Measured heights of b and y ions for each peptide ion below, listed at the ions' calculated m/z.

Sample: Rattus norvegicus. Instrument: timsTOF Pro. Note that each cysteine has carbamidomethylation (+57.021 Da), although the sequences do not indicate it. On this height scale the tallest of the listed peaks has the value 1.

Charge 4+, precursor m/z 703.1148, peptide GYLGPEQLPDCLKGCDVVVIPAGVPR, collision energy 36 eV
peak_mz=298.679 I=0.56 assignment=y6 2+, peak_mz=371.240 I=0.24 assignment=y3, peak_mz=499.299 I=0.17 assignment=y5, peak_mz=503.824 I=0.14 assignment=y10 2+, peak_mz=596.352 I=1.00 assignment=y6, peak_mz=709.436 I=0.27 assignment=y7, peak_mz=808.504 I=0.14 assignment=y8, peak_mz=858.436 I=0.17 assignment=b8
peak_mz=902.406 I=0.23 assignment=b16 2+, peak_mz=1006.641 I=0.20 assignment=y10

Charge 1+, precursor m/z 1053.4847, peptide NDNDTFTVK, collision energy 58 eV
peak_mz=230.077 I=0.67 assignment=b2, peak_mz=246.181 I=0.75 assignment=y2, peak_mz=347.229 I=1.00 assignment=y3, peak_mz=459.147 I=0.87 assignment=b4, peak_mz=494.297 I=0.92 assignment=y4, peak_mz=560.195 I=0.94 assignment=b5, peak_mz=595.345 I=0.56 assignment=y5, peak_mz=707.263 I=0.69 assignment=b6
peak_mz=710.372 I=0.30 assignment=y6, peak_mz=808.311 I=0.65 assignment=b7, peak_mz=824.415 I=0.20 assignment=y7, peak_mz=907.379 I=0.50 assignment=b8, peak_mz=939.442 I=0.56 assignment=y8

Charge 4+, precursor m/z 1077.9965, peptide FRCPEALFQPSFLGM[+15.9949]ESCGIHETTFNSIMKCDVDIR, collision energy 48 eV
peak_mz=288.203 I=0.72 assignment=y2, peak_mz=381.174 I=0.48 assignment=b6 2+, peak_mz=437.716 I=0.08 assignment=b7 2+, peak_mz=502.298 I=0.48 assignment=y4, peak_mz=575.279 I=0.68 assignment=b9 2+, peak_mz=690.303 I=0.66 assignment=b5, peak_mz=761.340 I=0.56 assignment=b6, peak_mz=777.356 I=0.58 assignment=y6
peak_mz=797.398 I=0.90 assignment=b13 2+, peak_mz=850.411 I=0.88 assignment=y14 2+, peak_mz=874.424 I=0.38 assignment=b7, peak_mz=905.451 I=0.16 assignment=y7, peak_mz=963.948 I=0.66 assignment=b16 2+, peak_mz=983.461 I=0.62 assignment=y16 2+, peak_mz=1021.492 I=0.44 assignment=b8, peak_mz=1036.491 I=0.35 assignment=y8
peak_mz=1040.004 I=0.54 assignment=y17 2+, peak_mz=1087.479 I=0.27 assignment=b18 2+, peak_mz=1149.551 I=0.56 assignment=b9, peak_mz=1149.575 I=0.59 assignment=y9, peak_mz=1172.532 I=0.76 assignment=b20 2+, peak_mz=1192.046 I=0.37 assignment=y20 2+, peak_mz=1246.604 I=0.52 assignment=b10, peak_mz=1256.567 I=0.54 assignment=y21 2+
peak_mz=1330.085 I=1.00 assignment=y22 2+, peak_mz=1333.636 I=0.08 assignment=b11, peak_mz=1358.595 I=0.54 assignment=y23 2+, peak_mz=1644.743 I=0.18 assignment=y28 2+

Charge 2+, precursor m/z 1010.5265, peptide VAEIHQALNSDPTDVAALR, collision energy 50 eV
peak_mz=529.346 I=0.94 assignment=y5, peak_mz=678.357 I=0.45 assignment=b6, peak_mz=842.473 I=1.00 assignment=y8, peak_mz=1044.532 I=0.48 assignment=y10, peak_mz=1063.553 I=0.15 assignment=b10, peak_mz=1158.575 I=1.00 assignment=y11

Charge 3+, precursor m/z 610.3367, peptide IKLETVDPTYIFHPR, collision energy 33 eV
peak_mz=242.186 I=0.26 assignment=b2, peak_mz=355.270 I=0.34 assignment=b3, peak_mz=400.232 I=0.36 assignment=b7 2+, peak_mz=409.231 I=0.53 assignment=y3, peak_mz=416.727 I=0.48 assignment=y6 2+, peak_mz=515.777 I=0.40 assignment=y8 2+, peak_mz=556.299 I=0.68 assignment=y4, peak_mz=573.291 I=1.00 assignment=y9 2+
peak_mz=585.361 I=0.05 assignment=b5, peak_mz=669.383 I=0.63 assignment=y5, peak_mz=673.349 I=0.51 assignment=y11 2+, peak_mz=684.429 I=0.37 assignment=b6, peak_mz=794.412 I=0.57 assignment=y13 2+, peak_mz=799.456 I=0.20 assignment=b7, peak_mz=832.446 I=0.36 assignment=y6, peak_mz=933.494 I=0.28 assignment=y7
peak_mz=997.556 I=0.42 assignment=b9, peak_mz=1030.547 I=0.11 assignment=y8, peak_mz=1145.574 I=0.13 assignment=y9, peak_mz=1160.620 I=0.34 assignment=b10, peak_mz=1345.690 I=0.11 assignment=y11

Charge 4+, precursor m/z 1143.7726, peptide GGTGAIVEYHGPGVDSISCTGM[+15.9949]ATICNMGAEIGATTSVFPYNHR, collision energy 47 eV
peak_mz=457.241 I=0.49 assignment=b6, peak_mz=556.309 I=0.33 assignment=b7, peak_mz=648.323 I=1.00 assignment=b14 2+, peak_mz=685.352 I=0.30 assignment=b8, peak_mz=686.337 I=0.99 assignment=y5, peak_mz=749.352 I=0.10 assignment=b16 2+, peak_mz=796.397 I=0.89 assignment=y14 2+, peak_mz=833.405 I=0.48 assignment=y6
peak_mz=848.415 I=0.38 assignment=b9, peak_mz=849.410 I=0.61 assignment=b18 2+, peak_mz=860.426 I=0.65 assignment=y16 2+, peak_mz=1062.983 I=0.70 assignment=y19 2+, peak_mz=1081.978 I=0.80 assignment=b22 2+, peak_mz=1119.525 I=0.51 assignment=y20 2+, peak_mz=1120.553 I=0.39 assignment=y9, peak_mz=1168.020 I=0.61 assignment=b24 2+
peak_mz=1170.049 I=0.93 assignment=y21 2+, peak_mz=1196.569 I=0.49 assignment=b13, peak_mz=1205.568 I=0.67 assignment=y22 2+, peak_mz=1224.562 I=0.55 assignment=b25 2+, peak_mz=1279.085 I=0.26 assignment=y23 2+, peak_mz=1307.596 I=0.77 assignment=y24 2+, peak_mz=1349.660 I=0.62 assignment=y12, peak_mz=1481.651 I=0.10 assignment=y27 2+

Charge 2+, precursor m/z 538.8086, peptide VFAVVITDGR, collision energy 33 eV
peak_mz=232.140 I=0.89 assignment=y2, peak_mz=247.144 I=0.43 assignment=b2, peak_mz=318.181 I=0.97 assignment=b3, peak_mz=347.167 I=0.23 assignment=y3, peak_mz=417.250 I=0.67 assignment=b4, peak_mz=448.215 I=0.30 assignment=y4, peak_mz=516.318 I=0.13 assignment=b5, peak_mz=561.299 I=0.32 assignment=y5
peak_mz=629.402 I=0.32 assignment=b6, peak_mz=660.367 I=0.42 assignment=y6, peak_mz=730.450 I=0.29 assignment=b7, peak_mz=759.436 I=0.51 assignment=y7, peak_mz=830.473 I=1.00 assignment=y8, peak_mz=977.541 I=0.69 assignment=y9